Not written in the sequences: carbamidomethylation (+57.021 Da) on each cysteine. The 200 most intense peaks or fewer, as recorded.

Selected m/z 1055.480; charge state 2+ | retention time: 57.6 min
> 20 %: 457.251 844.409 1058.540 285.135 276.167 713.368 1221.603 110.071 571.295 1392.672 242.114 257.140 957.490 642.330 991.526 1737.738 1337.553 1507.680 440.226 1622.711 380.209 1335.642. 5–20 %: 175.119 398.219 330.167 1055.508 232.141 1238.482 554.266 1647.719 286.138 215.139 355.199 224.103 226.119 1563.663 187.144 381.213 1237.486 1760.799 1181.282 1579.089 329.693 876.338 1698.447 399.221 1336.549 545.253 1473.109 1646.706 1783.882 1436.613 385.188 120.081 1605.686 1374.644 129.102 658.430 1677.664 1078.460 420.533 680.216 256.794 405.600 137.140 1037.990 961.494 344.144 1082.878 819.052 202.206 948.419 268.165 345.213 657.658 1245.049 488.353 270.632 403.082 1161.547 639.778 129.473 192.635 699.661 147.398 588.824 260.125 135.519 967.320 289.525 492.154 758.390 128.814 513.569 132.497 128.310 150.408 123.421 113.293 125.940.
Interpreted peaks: 175.119: y1+, 232.141: y2+, 457.251: y4+, 571.295: y5+, 642.330: y6+, 713.368: y7+, 844.409: y8+, 957.490: y9+, 1058.540: y10+, 1221.603: y11+, 1335.642: y12+, 1392.672: y13+, 1507.680: y14+, 1622.711: y15+, 1737.738: y16+, 260.125: b3+, 440.226: y4-NH3+, 554.266: y5-NH3+, 1374.644: y13-H2O+, 1605.686: y15-NH3+, 242.114: b3-H2O+, 355.199: b4-H2O+, 187.144: int(TL-CO), 215.139: int(TL), 226.119: int(PQ), 330.167: int(TLD), 344.144: int(LDD)
Best hit: ASTLDDDGNYTIMAANPQGR
Confidence: 99%
Molecular formula: C86H136N26O34S | Share of listed intensity explained: 51% | Bond coverage: 16 of 19 | Protein match: Palladin (PALLD, Q8WX93) | Position in protein: 1064-1083 | Organism: Homo sapiens | Neutral mass: 2108.945 Da | Residues the ladder does not order: A1-T3, P17-Q18

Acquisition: The sample is from Homo sapiens. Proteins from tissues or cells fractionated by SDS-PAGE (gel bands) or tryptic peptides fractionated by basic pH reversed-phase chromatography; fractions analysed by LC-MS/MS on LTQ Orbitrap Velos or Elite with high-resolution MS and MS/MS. Experimental condition: clinical group: histologically normal; time: adult; material: rectum; extract: basic reversed-phase peptide fractionation; method: basic reversed-phase fractionation, LTQ Orbitrap Elite; fraction: 01. Peptides were fragmented with HCD.